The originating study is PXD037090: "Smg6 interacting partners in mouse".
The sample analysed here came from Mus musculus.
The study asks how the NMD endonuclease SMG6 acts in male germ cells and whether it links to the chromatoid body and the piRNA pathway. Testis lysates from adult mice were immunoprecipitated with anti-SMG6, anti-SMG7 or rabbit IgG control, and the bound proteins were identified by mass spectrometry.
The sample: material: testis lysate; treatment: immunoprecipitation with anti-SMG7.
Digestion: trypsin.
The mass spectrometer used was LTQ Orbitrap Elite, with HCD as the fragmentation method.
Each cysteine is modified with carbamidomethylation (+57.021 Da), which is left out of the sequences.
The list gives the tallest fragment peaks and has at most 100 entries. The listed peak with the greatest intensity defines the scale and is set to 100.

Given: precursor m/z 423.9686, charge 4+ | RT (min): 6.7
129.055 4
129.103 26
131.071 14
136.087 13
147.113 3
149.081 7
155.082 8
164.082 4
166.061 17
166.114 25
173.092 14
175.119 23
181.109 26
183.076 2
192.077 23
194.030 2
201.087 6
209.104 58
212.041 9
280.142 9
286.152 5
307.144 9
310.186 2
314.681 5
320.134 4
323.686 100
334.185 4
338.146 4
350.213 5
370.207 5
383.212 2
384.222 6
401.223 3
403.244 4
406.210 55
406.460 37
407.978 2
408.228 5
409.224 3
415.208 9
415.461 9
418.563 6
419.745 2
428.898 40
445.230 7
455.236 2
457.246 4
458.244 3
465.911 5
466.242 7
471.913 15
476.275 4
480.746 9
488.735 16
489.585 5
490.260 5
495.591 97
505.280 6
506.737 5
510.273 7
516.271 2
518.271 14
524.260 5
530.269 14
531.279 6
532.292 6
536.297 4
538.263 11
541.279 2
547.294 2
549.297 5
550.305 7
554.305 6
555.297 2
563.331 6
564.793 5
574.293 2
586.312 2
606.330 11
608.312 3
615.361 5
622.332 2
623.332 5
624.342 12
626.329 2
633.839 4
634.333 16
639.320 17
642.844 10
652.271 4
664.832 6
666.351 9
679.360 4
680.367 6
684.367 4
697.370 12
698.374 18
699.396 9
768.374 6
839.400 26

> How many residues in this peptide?
16 residues long.

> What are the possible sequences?
AHAEPARAAGDVSERR (very high)

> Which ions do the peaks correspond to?
175.12 y1; 166.11 y2²⁺; 547.29 y4; 323.69 y5²⁺; 445.23 y8²⁺; 480.75 y9²⁺; 642.84 y12²⁺; 428.90 y12³⁺; 471.91 y13³⁺; 495.59 y14³⁺; 541.28 y15³⁺; 406.21 y15⁴⁺; 209.10 b2; 280.14 b3; 530.27 y4-NH3; 314.68 y5-H2O²⁺; 633.84 y12-H2O²⁺; 634.33 y12-NH3²⁺; 181.11 a2; 173.09 internal AE-CO; 183.08 internal AE-H2O; 201.09 internal AE; 286.15 internal ER; 320.13 internal HAE-H2O; 338.15 internal HAE; 406.46 y15⁴⁺ isotope